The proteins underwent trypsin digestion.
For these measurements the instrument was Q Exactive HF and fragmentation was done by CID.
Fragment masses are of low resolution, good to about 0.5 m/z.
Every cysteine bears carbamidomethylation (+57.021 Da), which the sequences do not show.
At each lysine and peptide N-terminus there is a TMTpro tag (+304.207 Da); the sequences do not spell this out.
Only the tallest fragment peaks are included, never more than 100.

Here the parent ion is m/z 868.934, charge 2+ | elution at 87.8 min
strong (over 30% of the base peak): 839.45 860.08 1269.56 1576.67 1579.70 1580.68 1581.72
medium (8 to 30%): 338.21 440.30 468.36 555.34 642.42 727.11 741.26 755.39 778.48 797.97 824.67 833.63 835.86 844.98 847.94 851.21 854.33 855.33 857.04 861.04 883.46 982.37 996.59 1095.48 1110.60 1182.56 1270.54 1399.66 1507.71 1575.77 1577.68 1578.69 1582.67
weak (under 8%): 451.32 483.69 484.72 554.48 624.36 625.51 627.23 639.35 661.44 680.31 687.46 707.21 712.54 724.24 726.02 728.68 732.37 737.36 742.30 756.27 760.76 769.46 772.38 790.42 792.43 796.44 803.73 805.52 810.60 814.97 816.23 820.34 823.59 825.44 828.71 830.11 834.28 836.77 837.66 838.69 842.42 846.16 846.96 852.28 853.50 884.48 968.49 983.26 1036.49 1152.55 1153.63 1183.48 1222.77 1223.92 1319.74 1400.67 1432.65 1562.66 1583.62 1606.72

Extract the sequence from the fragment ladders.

From precursor m/z 868.934 and charge 2+, the neutral mass comes to 1735.853 Da.

In the y series, reading runs from the C-terminus and begins at water plus a proton (19.018):
y2 338.21: +319.19 = a gap that may be R + Y (this step gives no order)
y4 627.23: +289.02 = a gap that may be C(+57.02) + E (this step gives no order)
y5 741.26: +114.03 = N
y6 854.33: +113.07 = L/I
y7 982.37: +128.04 = Q
y8 1095.48: +113.11 = L/I
y9 1182.56: +87.08 = S
y10 1269.56: +87.00 = S
The whole peptide (MH+) lies 467.30 above the last y ion, matching Y with the terminal +304.21

Take a proton (1.007) as the start and read the b series from the N-terminus:
b1 468.36: +467.35 = Y with the terminal +304.21
b2 555.34: +86.98 = S
b3 642.42: +87.08 = S
b4 755.39: +112.97 = L/I
b5 883.46: +128.07 = Q
b6 996.59: +113.13 = L/I
b7 1110.60: +114.01 = N
b9 1399.66: +289.06 = a gap that may be C(+57.02) + E (this step gives no order)
b10 1562.66: +163.00 = Y
From the final b ion to the whole peptide (MH+ minus water): 156.19 = R

That gives YSSLQLN<gap 289.06>YR; these steps do not settle the rest. Read L as L or I.

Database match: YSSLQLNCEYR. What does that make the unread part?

Gap 289.06 -> C(+57.02)E (289.073)
The peptide's calculated mass is 1735.852 Da.

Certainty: 0.99
Fragment ions: 338.21 y2, 440.30 a1, 468.36 b1, 555.34 b2, 624.36 b3-H2O, 627.23 y4, 642.42 b3, 724.24 y5-NH3, 737.36 b4-H2O, 741.26 y5, 742.30 y5 13C, 755.39 b4, 756.27 b4 13C, 854.33 y6, 855.33 y6 13C, 860.08 prec-H2O²⁺, 883.46 b5, 884.48 b5 13C, 982.37 y7, 983.26 y7 13C, 996.59 b6, 1095.48 y8, 1110.60 b7, 1182.56 y9, 1183.48 y9 13C, 1269.56 y10, 1399.66 b9, 1400.67 b9 13C, 1562.66 b10